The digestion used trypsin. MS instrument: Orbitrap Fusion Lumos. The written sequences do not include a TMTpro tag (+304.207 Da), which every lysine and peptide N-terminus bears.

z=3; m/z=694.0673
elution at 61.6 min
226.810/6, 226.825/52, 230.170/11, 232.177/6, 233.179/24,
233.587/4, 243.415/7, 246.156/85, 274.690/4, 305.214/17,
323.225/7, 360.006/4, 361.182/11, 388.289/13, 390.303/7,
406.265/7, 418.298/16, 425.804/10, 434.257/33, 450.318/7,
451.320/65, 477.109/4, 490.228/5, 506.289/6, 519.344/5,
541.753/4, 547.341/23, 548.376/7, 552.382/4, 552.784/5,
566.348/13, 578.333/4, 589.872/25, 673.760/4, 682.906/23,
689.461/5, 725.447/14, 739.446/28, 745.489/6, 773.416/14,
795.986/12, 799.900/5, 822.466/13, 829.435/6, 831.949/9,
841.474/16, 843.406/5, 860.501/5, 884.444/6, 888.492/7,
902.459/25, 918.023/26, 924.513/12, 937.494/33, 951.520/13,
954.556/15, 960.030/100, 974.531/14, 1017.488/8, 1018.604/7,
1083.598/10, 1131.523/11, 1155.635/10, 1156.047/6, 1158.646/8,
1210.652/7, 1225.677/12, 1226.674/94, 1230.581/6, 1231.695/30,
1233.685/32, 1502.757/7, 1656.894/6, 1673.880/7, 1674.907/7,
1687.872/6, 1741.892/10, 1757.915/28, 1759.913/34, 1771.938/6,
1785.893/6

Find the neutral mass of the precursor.
2079.180 Da, where the mass equals 3 times (m/z − 1.00728).

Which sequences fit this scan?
{"IKVNDEGIIEDAR": "99%"}

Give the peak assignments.
246.156: y2
739.446: b8 2+
918.023: b11 2+
589.872: b5 2+
902.459: y8
682.906: b7 2+
305.214: intact tag
418.298: b1
773.416: y7
795.986: b9 2+
361.182: y3
1131.523: y10
425.804: b2 2+
831.949: y12 2+
1017.488: y9
390.303: a1
1230.581: y11
884.444: y8-H2O
860.501: b10 2+
490.228: y4

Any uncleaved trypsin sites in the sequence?
1 (after K2).

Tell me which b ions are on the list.
b1, b2, b5, b7, b8, b9, b10 and b11.

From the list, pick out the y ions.
y2, y3, y4, y7, y8, y9, y10, y11 and y12.